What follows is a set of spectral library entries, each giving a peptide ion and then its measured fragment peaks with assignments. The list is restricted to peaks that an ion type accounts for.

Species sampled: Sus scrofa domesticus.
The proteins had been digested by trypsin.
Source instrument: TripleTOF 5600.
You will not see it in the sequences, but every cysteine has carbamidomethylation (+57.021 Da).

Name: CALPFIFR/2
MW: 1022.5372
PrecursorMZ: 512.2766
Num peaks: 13
204.078 11 a_2
232.074 16 b_2
317.158 3 a_3
322.185 3 y_2
340.202 4 y_5²⁺
345.156 23 b_3
435.272 3 y_3
503.265 3 prec-H2O²⁺
582.341 5 y_4
662.370 4 y_5-NH3
679.389 100 y_5
792.476 26 y_6
863.512 5 y_7
Confidence: 99%